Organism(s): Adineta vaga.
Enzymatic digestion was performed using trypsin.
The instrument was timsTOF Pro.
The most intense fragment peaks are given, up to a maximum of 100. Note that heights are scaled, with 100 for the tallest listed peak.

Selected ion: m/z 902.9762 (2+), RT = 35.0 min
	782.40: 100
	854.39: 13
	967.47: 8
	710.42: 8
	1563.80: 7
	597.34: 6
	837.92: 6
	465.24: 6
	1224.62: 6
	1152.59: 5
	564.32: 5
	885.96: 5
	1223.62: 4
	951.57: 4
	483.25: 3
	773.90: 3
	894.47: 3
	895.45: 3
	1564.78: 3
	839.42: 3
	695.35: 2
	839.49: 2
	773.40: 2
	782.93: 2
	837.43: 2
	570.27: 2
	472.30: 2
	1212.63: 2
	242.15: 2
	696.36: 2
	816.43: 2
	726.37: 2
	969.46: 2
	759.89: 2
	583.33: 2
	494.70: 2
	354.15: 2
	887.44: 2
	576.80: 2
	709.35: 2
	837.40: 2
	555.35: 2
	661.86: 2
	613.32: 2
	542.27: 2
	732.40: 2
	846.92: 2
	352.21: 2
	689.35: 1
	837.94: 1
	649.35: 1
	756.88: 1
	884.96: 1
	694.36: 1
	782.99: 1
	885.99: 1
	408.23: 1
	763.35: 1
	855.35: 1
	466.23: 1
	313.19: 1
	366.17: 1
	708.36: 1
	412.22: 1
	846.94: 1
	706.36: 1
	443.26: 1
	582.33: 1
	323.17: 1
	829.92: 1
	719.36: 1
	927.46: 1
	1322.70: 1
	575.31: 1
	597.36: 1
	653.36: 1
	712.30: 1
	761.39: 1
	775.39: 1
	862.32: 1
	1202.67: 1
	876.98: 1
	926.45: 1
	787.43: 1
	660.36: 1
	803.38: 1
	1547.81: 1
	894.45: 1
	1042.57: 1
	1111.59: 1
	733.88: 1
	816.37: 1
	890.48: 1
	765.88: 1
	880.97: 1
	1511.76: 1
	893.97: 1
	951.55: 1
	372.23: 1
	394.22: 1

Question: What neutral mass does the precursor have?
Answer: Evaluating 2 × (m/z − 1.00728) gives 1803.938 Da.

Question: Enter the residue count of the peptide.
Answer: 17 amino acid residues.

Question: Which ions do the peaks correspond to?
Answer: 408.23 is y4 | 465.24 is y5 | 694.36 is y7 | 854.39 is y8 | 967.47 is y9 | 1152.59 is y10 | 576.80 is y10++ | 1223.62 is y11 | 1322.70 is y12 | 661.86 is y12++ | 733.88 is y14++ | 1563.80 is y15 | 782.40 is y15++ | 242.15 is b2 | 483.25 is b5 | 582.33 is b6 | 653.36 is b7 | 951.57 is b9 | 1111.59 is b10 | 1212.63 is b11 | 1511.76 is b15 | 829.92 is b16++ | 696.36 is y13-H2O++ | 773.40 is y15-H2O++ | 773.90 is y15-NH3++ | 837.43 is y16-H2O++ | 837.92 is y16-NH3++ | 466.23 is b5-NH3 | 564.32 is b6-H2O | 719.36 is b14-NH3++ | 893.97 is p-H2O++ | 894.47 is p-NH3++ | 412.22 is int(PGSVA) | 597.34 is int(PGSVAK[Carbamidomethyl]) | 1224.62 is y11 13C

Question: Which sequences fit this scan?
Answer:
#1 LQPGSVAK[Carbamidomethyl]IC[Carbamidomethyl]TQGGGFK, 90%